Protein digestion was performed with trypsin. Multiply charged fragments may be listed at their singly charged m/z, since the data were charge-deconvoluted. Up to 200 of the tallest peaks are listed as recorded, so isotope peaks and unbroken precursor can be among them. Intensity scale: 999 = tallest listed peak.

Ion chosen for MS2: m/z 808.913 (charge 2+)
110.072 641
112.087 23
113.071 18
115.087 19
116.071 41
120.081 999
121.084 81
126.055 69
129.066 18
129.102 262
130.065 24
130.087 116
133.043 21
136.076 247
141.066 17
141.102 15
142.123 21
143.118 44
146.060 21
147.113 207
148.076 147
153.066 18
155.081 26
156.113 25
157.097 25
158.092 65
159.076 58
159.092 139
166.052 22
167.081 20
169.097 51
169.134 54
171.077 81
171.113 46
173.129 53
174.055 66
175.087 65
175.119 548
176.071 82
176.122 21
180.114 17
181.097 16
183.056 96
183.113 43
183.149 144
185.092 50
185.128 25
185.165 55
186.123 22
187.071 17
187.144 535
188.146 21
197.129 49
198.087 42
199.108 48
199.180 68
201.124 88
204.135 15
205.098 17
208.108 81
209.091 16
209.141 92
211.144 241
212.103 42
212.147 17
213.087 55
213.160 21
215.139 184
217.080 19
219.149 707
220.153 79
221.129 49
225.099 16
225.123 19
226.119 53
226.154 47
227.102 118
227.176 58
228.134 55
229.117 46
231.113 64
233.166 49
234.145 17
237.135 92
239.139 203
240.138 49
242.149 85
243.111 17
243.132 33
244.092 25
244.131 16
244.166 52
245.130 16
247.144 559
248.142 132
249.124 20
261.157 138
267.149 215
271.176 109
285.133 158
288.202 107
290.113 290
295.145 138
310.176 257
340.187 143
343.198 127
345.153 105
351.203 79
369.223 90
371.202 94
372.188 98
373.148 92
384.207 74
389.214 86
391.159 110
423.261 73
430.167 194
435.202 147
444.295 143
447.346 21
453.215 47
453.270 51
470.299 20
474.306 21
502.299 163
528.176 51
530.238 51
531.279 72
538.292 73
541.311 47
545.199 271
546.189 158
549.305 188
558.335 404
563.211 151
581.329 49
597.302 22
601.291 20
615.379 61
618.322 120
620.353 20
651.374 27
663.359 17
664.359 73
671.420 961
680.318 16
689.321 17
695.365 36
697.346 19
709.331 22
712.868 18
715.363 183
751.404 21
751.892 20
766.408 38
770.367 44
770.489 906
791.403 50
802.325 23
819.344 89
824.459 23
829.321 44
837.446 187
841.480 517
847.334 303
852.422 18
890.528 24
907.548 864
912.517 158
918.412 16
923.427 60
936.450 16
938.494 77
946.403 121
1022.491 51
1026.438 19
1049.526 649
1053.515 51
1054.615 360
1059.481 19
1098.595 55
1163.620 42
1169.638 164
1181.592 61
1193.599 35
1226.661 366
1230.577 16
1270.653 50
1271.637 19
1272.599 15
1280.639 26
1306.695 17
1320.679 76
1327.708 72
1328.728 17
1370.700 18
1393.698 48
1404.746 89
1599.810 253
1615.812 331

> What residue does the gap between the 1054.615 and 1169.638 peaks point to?
Taking the difference yields 115.023, in agreement with aspartate (D), residue mass 115.027.

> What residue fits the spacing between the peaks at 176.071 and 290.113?
Gap: 114.042 | Match: asparagine (N) | Residue mass: 114.043

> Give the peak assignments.
175.119 = y1; 288.202 = y2; 444.295 = y4; 558.335 = y5; 671.420 = y6; 770.489 = y7; 907.548 = y8; 1054.615 = y9; 1169.638 = y10; 1226.661 = y11; 1327.708 = y12; 664.359 = y12²⁺; 176.071 = b1; 290.113 = b2; 391.159 = b3; 563.211 = b5; 847.334 = b7; 946.403 = b8; 1059.481 = b9; 158.092 = y1-NH3; 271.176 = y2-NH3; 541.311 = y5-NH3; 890.528 = y8-NH3; 712.868 = y13-NH3²⁺; 373.148 = b3-H2O; 430.167 = b4-H2O; 545.199 = b5-H2O; 546.189 = b5-NH3; 829.321 = b7-H2O; 148.076 = a1; 819.344 = a7; 918.412 = a8; 129.102 = int. GV-CO; 141.066 = int. TG-H2O; 157.097 = int. GV; 159.076 = int. TG; 185.165 = int. VI-CO; 209.141 = int. HV-CO; 213.160 = int. VI; 228.134 = int. IN; 237.135 = int. HV; 285.133 = int. FH; 110.072 = imm(H); 112.087 = imm(R-NH3); 120.081 = imm(F); 121.084 = imm(F)+i; 176.122 = y1+i

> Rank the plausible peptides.
[Formyl]-FNTGDFHVINGVLR (0.90)

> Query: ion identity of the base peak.
That's imm(F) at m/z 120.081, in other words the immonium ion of phenylalanine.